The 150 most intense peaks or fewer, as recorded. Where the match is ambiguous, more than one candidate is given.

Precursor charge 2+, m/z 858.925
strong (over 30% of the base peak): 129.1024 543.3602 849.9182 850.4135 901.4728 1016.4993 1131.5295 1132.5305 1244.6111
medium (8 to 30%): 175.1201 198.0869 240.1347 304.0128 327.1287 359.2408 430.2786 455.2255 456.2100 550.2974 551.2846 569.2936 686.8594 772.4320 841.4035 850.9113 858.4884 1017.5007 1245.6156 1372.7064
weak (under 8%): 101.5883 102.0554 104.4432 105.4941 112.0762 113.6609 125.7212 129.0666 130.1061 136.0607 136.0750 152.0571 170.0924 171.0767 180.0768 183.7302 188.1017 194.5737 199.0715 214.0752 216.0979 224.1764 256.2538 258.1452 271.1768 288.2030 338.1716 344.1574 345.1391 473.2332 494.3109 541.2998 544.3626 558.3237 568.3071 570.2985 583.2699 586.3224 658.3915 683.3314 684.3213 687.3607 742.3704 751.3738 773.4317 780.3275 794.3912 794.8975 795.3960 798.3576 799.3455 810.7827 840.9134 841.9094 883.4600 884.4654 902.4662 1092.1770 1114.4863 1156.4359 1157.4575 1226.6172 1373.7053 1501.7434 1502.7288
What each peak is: 175.1201: y1 +R | 288.2030: y2 +I | 359.2408: y3 +A | 430.2786: y4 +A | 543.3602: y5 +L | 658.3915: y6 +D | 772.4320: y7 +N | 901.4728: y8 +E | 1016.4993: y9 +D | 1131.5295: y10 +D | 1244.6111: y11 +I | 1372.7064: y12 +K | 686.8594: y12 2+ | 1501.7434: y13 +E | 751.3738: y13 2+ | 216.0979: b2 +QS | 345.1391: b3 +E | 473.2332: b4 +K | 586.3224: b5 +I | 271.1768: y2-NH3 | 883.4600: y8-H2O | 742.3704: y13-H2O 2+ | 198.0869: b2-H2O | 199.0715: b2-NH3 | 327.1287: b3-H2O | 455.2255: b4-H2O | 456.2100: b4-NH3 | 568.3071: b5-H2O | 569.2936: b5-NH3 | 683.3314: b6-H2O | 684.3213: b6-NH3 | 798.3576: b7-H2O | 799.3455: b7-NH3 | 1157.4575: b10-NH3 | 188.1017: a2 | 558.3237: a5 | 849.9182: prec-H2O 2+ | 850.4135: prec-NH3 2+ | 240.1347: int(EK-H2O) | 258.1452: int(EK) | 102.0554: imm E | 544.3626: y5 iso1 | 570.2985: b5-NH3 iso1 | 687.3607: y12 2+ iso1 | 773.4317: y7 iso1 | 850.9113: prec-NH3 2+ iso1 | 884.4654: y8-H2O iso1 | 1017.5007: y9 iso1 | 1132.5305: y10 iso1 | 1245.6156: y11 iso1 | 1373.7053: y12 iso1
Candidate: QSEKIDDENDLAAIR
Match probability: 0.99
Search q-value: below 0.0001; Observed mass: 1715.835 Da; Order not shown by the fragments: Q1-S2

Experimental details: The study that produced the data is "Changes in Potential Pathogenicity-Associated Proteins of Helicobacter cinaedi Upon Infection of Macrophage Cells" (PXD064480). Sample: Helicobacter cinaedi CCUG 18818 = ATCC BAA-847. Recorded for this sample: strain: ATCC BAA-847. The peptides result from digestion with trypsin. These spectra were measured on Q Exactive HF.